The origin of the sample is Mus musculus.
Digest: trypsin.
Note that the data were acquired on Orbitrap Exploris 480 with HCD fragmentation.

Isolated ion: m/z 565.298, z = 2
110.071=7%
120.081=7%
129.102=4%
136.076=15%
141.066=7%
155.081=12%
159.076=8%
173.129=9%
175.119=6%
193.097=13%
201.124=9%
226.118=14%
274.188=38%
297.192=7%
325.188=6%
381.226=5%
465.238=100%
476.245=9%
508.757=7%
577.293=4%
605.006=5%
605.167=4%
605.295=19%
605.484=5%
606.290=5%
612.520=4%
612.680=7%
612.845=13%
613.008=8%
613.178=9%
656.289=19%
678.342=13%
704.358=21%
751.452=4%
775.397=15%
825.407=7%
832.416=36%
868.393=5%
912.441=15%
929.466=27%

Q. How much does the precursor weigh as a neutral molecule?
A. M = (m/z − 1.00728) × 2 = 1128.581 Da.

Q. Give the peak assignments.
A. 175.119 [y1 +R], 274.188 [y2 +V], 476.245 [y4 +SD], 605.295 [y5 +E], 704.358 [y6 +V], 775.397 [y7 +A], 832.416 [y8 +G], 929.466 [y9 +P], 465.238 [y9(2+)], 508.757 [y10(2+) +S], 201.124 [b2 +LS], 912.441 [y9-NH3], 173.129 [a2], 155.081 [PG internal], 226.118 [PGA internal], 325.188 [PGAV internal]

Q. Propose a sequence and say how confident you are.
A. LSPGAVESDVR (prob. 99%)

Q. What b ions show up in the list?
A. b2.